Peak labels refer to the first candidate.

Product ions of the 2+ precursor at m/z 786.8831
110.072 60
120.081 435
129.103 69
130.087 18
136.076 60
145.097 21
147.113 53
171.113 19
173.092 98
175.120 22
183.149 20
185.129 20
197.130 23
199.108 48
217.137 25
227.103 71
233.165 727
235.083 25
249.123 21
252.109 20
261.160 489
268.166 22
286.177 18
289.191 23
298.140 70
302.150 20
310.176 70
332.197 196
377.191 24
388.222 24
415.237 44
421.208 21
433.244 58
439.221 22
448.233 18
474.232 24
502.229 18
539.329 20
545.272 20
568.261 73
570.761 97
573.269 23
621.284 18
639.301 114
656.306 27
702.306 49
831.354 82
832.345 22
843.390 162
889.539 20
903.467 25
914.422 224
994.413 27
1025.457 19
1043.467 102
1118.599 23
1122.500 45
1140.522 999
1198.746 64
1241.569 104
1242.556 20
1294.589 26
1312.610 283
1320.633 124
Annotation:
* 147.113 = y(1) +K
* 310.176 = y(2) +Y
* 439.221 = y(3) +E
* 568.261 = y(4) +E
* 639.301 = y(5) +A
* 843.390 = y(7) +GF
* 914.422 = y(8) +A
* 1043.467 = y(9) +E
* 1140.522 = y(10) +P
* 570.761 = y(10)^2+
* 1241.569 = y(11) +T
* 621.284 = y(11)^2+
* 1312.610 = y(12) +A
* 261.160 = b(2) +FI
* 332.197 = b(3) +A
* 433.244 = b(4) +T
* 129.103 = y(1)-H2O
* 130.087 = y(1)-NH3
* 421.208 = y(3)-H2O
* 1025.457 = y(9)-H2O
* 1294.589 = y(12)-H2O
* 415.237 = b(4)-H2O
* 233.165 = a(2)
* 145.097 = int AT-CO
* 171.113 = int TP-CO
* 173.092 = int AT
* 185.129 = int IA
* 199.108 = int TP
* 227.103 = int PE
* 268.166 = int IAT-H2O
* 286.177 = int IAT
* 298.140 = int PEA
* 502.229 = int PEAGF
* 573.269 = int PEAGFA
* 120.081 = imm(F)
* 136.076 = imm(Y)
Interpretation: FIATPEAGFAEEYK (confident)
Elemental formula: C74H105N15O23 | Monoisotopic mass: 1571.7508 Da | Explained intensity: 84% | Bond coverage: 11 of 13 | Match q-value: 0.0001 | Observed mass: 1571.752 Da | Residues whose order the peaks leave open: F1-I2, G8-F9

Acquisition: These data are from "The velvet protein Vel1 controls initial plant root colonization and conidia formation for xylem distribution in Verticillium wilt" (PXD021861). Organism: Verticillium dahliae JR2. The sample: strain: JR2; material: mycelium; medium: potato dextrose medium; time: 72 h growth; extract: GFP-Trap affinity pull-down. Digestion was done with trypsin. Spectra from Q Exactive HF. Multiply charged fragments may be listed at their singly charged m/z, since the data were charge-deconvoluted.